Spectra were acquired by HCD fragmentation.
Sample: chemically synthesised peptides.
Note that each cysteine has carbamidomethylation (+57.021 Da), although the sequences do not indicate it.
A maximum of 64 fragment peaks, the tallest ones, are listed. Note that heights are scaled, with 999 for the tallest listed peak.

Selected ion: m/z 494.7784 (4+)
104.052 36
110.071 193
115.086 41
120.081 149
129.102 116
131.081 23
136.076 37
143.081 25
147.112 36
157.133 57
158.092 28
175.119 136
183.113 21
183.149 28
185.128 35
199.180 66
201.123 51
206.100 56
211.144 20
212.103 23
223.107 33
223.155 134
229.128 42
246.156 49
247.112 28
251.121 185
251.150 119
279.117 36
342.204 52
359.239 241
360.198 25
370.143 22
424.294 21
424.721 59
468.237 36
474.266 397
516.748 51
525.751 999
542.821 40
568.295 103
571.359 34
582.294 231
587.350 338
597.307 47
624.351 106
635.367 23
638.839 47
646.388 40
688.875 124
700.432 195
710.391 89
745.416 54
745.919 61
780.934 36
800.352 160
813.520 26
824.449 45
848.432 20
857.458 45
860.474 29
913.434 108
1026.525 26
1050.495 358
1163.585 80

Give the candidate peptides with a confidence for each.
- HIGRSPAESDILLLDIAR	high

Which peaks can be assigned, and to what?
525.751: b10++, 474.266: y4, 1050.495: b10, 587.350: y5, 359.239: y3, 582.294: b11++, 700.432: y6, 110.071: immonium H, 175.119: y1, 223.155: a2, 251.150: b2, 1163.585: b11, 424.721: b8++, 157.133: int. IA-CO, 342.204: y6-NH3++, 516.748: b10-H2O++, 246.156: y2, 638.839: b12++, 857.458: b16-NH3++, 229.128: y2-NH3, 468.237: b9++, 185.128: int. IA, 158.092: y1-NH3, 813.520: y7, 360.198: b7++, 848.432: b8

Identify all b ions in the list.
b2, b7, b8, b9, b10, b11 and b12.

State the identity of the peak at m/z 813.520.
The peak at m/z 813.520 is assigned to y7, which represents the last 7 residues (LLLDIAR), charge 1+.

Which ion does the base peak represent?
The ion observed at m/z 525.751 is b10++. It represents the first 10 residues (HIGRSPAESD), charge 2+.